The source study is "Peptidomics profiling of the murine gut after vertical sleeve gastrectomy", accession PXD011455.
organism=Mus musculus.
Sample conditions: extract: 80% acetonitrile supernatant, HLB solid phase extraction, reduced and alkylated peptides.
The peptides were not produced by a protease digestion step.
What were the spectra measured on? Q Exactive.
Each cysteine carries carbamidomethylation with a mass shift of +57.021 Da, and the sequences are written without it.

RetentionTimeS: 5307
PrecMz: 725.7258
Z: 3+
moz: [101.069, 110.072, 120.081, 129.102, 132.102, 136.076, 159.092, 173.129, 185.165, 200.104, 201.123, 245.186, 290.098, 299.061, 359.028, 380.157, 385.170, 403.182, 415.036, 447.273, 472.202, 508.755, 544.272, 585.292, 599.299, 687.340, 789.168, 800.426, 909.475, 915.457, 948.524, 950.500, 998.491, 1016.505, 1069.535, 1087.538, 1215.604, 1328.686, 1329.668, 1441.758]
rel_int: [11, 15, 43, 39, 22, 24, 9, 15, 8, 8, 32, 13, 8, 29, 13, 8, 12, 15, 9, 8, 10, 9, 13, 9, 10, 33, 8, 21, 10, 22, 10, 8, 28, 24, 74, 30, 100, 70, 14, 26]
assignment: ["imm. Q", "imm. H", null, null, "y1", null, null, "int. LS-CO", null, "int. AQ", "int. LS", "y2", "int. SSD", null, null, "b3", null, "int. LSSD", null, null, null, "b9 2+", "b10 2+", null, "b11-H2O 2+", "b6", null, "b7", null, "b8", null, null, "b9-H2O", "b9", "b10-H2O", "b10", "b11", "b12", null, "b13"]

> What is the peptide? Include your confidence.
[+42.0106]-AEHPPLLDTAQILSSDISLL 0.99